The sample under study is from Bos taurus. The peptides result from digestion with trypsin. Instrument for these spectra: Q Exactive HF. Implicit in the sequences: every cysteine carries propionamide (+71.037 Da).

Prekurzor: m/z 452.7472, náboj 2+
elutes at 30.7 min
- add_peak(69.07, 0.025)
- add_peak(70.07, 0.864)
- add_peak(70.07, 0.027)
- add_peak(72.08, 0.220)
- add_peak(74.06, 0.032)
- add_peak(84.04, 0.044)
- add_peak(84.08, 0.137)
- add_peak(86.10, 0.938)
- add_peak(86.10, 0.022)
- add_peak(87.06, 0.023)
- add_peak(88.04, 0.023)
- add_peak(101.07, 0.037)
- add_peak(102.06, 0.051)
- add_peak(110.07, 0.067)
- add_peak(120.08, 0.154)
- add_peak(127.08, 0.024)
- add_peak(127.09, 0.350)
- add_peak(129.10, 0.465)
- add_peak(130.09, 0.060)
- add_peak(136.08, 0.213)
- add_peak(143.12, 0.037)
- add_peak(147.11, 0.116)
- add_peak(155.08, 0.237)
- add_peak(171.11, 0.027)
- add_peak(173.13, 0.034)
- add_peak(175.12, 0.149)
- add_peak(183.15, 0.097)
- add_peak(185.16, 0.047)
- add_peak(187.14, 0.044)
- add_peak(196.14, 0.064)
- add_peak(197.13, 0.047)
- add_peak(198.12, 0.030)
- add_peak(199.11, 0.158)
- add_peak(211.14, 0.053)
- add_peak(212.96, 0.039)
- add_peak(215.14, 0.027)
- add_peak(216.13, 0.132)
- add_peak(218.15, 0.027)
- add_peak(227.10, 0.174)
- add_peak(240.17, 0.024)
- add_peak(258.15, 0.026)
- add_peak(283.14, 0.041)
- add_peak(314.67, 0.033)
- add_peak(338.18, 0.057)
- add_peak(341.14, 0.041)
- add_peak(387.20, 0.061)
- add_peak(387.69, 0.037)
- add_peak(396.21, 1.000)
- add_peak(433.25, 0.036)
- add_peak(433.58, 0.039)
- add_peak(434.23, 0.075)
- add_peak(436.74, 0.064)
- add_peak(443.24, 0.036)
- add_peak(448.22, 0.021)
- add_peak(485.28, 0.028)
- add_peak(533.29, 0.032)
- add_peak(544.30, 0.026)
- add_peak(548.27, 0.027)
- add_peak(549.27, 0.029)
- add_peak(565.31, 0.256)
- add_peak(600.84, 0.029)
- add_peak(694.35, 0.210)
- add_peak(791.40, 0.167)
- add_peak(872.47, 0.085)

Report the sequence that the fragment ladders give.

The precursor appears at m/z 452.7472 with charge 2+; its neutral mass is 903.480 Da.

From the C-terminus, the y series, with water plus one proton (19.018) as its origin:
y1 175.12: +156.10 = R
y2 338.18: +163.06 = Y
y4 565.31: +227.13 = a gap that may be A + R, or L/I + N, or Q + V (this step gives no order)
y5 694.35: +129.04 = E
y6 791.40: +97.05 = P
Step from the final y ion to the whole peptide (MH+): 113.09 = L/I

These steps get as far as LPE[gap 227.13]YR, leaving the gaps open. L stands for leucine or isoleucine, which have the same mass.

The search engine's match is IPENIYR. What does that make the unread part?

Gap 227.13 -> NI (227.127)
The whole peptide comes to 903.481 Da, against 903.480 measured.

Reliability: strong
Fragment annotation:
70.07 P immonium
84.04 E-H2O immonium
86.10 L/I immonium
87.06 N immonium
102.06 E immonium
136.08 Y immonium
175.12 y1
183.15 a2
199.11 internal PE-CO
211.14 b2
227.10 internal PE
338.18 y2
341.14 internal PEN
387.20 y6-H2O++
387.69 y6-NH3++
396.21 y6++
565.31 y4
694.35 y5
791.40 y6